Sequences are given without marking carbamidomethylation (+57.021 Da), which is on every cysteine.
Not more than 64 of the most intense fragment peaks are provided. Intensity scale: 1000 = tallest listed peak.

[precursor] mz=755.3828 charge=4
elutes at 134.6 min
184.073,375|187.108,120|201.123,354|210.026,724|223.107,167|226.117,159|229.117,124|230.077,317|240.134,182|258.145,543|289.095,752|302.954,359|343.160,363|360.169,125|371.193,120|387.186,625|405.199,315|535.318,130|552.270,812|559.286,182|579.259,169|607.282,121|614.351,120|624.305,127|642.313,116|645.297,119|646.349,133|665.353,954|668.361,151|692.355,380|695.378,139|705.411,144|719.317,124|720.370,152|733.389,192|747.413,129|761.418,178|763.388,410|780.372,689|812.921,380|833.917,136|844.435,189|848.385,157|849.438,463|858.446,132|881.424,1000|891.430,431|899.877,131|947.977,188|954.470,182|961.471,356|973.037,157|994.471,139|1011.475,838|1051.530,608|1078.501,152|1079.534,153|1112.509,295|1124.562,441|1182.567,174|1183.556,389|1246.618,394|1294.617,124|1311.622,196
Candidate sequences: {"FKLEQSYDLIDNLKEMGLTDLFEEK": "very strong, 99%"}
Modified residues: none
Elemental formula: C136H212N30O45S
Share of listed intensity explained: 51%
Backbone bonds with an ion: 15 of 24
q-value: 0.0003
Protein: Heparin cofactor 2 (LOC106580206, A0A1S3NM66)
Location: 411-435
Organism: Salmo salar
Neutral mass: 3017.502 Da
Order not fixed by the main ion series: F1-Q5, Y7-D8, N12-L13, G17-L18, E23-K25
Peak labels:
y3 +EEK	405.199
y4 +F	552.270
y5 +L	665.353
y6 +D	780.372
y7 +T	881.424
y9 +GL	1051.530
y10 +M	1182.567
y11 +E	1311.622
y12++ +K	720.370
y14++ +NL	833.917
y15++ +D	891.430
y16++ +I	947.977
b5	646.349
b6 +S	733.389
b8 +YD	1011.475
b9 +L	1124.562
y2-H2O	258.145
y3-H2O	387.186
b8-NH3	994.471
internal DL-CO	201.123
internal DL	229.117
internal DN	230.077
internal IDN	343.160
internal LEQ	371.193

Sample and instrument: Species sampled: Salmo salar. Experimental condition: material: blood plasma. Protease: trypsin. Data were collected on Q Exactive.